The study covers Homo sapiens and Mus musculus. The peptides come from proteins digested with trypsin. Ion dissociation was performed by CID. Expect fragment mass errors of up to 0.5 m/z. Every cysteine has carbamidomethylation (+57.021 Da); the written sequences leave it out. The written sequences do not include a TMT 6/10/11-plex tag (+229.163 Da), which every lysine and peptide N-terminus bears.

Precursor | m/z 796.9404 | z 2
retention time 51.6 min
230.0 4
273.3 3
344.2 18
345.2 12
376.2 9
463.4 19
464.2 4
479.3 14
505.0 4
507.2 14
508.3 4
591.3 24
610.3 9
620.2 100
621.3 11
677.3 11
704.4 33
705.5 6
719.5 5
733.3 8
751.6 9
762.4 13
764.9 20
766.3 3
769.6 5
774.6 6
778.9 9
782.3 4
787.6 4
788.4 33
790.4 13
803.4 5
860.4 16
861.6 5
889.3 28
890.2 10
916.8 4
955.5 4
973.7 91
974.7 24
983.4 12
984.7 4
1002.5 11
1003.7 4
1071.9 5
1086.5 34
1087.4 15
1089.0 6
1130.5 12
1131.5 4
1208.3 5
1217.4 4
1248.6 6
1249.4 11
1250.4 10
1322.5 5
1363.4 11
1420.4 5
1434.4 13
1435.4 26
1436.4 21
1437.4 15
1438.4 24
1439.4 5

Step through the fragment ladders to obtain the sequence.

Neutral precursor mass: 1591.866 Da, from m/z 796.9404 at charge 2+.

The y series is read from the C-terminus and starts from water plus a proton (19.018):
y1 376.2: +357.2 = K(+229.16)
y2 463.4: +87.2 = S
y3 591.3: +127.9 = Q
y4 704.4: +113.1 = L/I
y5 803.4: +99.0 = V
y7 973.7: +170.3 = a mass that would fit A + V, or G + L/I
y9 1248.6: +274.9 = a mass that would fit C(+57.02) + D, or F + Q, or M(+15.99) + Q
Between the last y ion and the whole peptide (MH+): 344.3 = D with the terminal +229.16

b-ion series, N-terminus onward, starting at 1.007 (a proton):
b1 345.2: +344.2 = D with the terminal +229.16
b3 620.2: +275.0 = a mass that would fit C(+57.02) + D, or F + Q, or M(+15.99) + Q
b4 677.3: +57.1 = G
b5 790.4: +113.1 = L/I
b6 889.3: +98.9 = V
b7 1002.5: +113.2 = L/I
b8 1130.5: +128.0 = Q
b9 1217.4: +86.9 = S
MH+ less water exceeds the last b ion by 357.5, corresponding to K(+229.16)

That gives D<gap 275.0>GLVLQSK; these steps do not settle the rest. L is written for L/I.

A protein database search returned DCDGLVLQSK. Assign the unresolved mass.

C[Carbamidomethyl]D accounts for the 275.0 gap (calc. 275.058).
The whole peptide comes to 1591.865 Da, against 1591.866 measured.

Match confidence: 0.99
Assigned peaks: 345.2 is b1; 376.2 is y1; 463.4 is y2; 464.2 is y2 iso1; 591.3 is y3; 620.2 is b3; 621.3 is b3 iso1; 677.3 is b4; 704.4 is y4; 705.5 is y4 iso1; 762.4 is a5; 788.4 is parent-H2O++; 790.4 is b5; 803.4 is y5; 889.3 is b6; 890.2 is b6 iso1; 973.7 is y7; 974.7 is y7 iso1; 1002.5 is b7; 1003.7 is b7 iso1; 1130.5 is b8; 1131.5 is b8 iso1; 1217.4 is b9; 1248.6 is y9